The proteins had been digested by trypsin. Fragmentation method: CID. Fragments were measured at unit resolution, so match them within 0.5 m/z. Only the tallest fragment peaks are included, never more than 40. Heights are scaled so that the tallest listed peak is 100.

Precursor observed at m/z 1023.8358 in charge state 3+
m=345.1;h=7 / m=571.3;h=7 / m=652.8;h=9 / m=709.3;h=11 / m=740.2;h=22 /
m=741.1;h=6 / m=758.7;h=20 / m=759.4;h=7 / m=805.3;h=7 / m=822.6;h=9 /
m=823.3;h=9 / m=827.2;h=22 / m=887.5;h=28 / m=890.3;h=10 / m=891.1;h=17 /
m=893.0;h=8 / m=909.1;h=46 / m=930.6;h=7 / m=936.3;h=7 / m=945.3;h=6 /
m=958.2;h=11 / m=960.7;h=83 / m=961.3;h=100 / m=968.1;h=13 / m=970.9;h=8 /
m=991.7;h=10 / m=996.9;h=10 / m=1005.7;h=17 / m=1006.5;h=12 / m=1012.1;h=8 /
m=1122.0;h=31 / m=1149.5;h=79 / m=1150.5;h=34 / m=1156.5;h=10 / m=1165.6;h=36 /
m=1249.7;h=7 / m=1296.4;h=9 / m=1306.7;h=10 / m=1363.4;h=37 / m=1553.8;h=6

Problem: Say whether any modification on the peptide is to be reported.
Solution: Yes. Reportable: a TMT 6/10/11-plex tag on the N-terminus and oxidation on M15.

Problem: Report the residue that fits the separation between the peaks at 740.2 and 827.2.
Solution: Measured gap 87.0 versus residue mass 87.0: a match to serine (S).

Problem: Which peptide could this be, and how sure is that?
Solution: [TMT6plex]-VSGDYGHPVYIVQEM[Oxidation]PPQSPANIYY, confident

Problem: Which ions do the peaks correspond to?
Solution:
mz,ion
345.1,y2
571.3,b9++
652.8,b10++
709.3,b11++
740.2,y6
741.1,y6 isotope
758.7,b12++
823.3,b13++
827.2,y7
887.5,b14++
945.3,b7
961.3,b15++
1122.0,b18++
1149.5,y10
1150.5,y10 isotope
1156.5,b19-H2O++
1165.6,b19++
1249.7,b21++
1296.4,y11
1306.7,b22++
1363.4,b23++
1553.8,y13

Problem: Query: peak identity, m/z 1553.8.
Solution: For m/z 1553.8, the assignment is y13: the last 13 residues (QEMPPQSPANIYY), charge 1+.